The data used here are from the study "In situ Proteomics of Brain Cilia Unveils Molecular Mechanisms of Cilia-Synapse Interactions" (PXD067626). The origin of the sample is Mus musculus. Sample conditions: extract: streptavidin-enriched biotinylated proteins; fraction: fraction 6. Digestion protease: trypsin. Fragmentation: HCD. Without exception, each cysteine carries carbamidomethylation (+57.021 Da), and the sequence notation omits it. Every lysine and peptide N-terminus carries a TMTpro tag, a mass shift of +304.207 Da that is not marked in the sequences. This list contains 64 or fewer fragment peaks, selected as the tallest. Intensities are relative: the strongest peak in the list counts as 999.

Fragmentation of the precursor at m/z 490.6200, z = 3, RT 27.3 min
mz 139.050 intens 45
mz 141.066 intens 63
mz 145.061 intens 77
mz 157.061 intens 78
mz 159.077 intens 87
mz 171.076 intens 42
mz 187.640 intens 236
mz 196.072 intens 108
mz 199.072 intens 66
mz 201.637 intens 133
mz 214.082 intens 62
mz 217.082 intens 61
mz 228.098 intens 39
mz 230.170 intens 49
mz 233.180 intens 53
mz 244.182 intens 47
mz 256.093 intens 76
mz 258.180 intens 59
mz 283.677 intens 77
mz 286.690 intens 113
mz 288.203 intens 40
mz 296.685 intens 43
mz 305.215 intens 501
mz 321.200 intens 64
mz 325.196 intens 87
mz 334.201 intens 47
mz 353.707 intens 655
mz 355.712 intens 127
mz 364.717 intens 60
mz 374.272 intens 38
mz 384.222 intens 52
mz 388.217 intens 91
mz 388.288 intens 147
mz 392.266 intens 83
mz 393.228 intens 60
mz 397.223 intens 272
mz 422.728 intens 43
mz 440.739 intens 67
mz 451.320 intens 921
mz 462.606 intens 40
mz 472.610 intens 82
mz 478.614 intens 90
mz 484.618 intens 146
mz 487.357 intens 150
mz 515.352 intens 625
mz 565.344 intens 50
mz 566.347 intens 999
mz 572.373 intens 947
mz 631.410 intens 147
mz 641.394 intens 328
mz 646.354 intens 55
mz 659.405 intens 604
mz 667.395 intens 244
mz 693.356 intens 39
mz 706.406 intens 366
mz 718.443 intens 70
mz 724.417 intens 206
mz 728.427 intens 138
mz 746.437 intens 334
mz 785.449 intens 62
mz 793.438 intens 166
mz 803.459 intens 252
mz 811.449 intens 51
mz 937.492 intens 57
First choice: PLGSSGTDK
Match confidence: confident
Other candidates: none
Chemical formula: C51[13C]14H110N12[15N]4O21
Calculated monoisotopic mass: 1468.8383 Da
Mass error: -0.1 ppm
Protein's organism: Mus musculus
Measured neutral mass: 1468.838 Da
Order not shown by the fragments: P1-L2
Annotated peaks:
int. GT-18: 141.066
int. GS: 145.061
int. GT: 159.077
int. TD-18: 199.072
int. TD: 217.082
y2(2+): 283.677
cleaved tag: 305.215
y3-18(2+): 325.196
y3(2+): 334.201
y4-18(2+): 353.707
a1: 374.272
y5-18(2+): 397.223
y6-18(2+): 440.739
y1: 451.320
p-18(3+): 484.618
a2: 487.357
b2: 515.352
y2: 566.347
b3: 572.373
a4: 631.410
b4-18: 641.394
b4: 659.405
y3: 667.395
y4-18: 706.406
a5: 718.443
y4: 724.417
b5-18: 728.427
b5: 746.437
b6-18: 785.449
y5-18: 793.438
b6: 803.459
y5: 811.449
y7-18: 937.492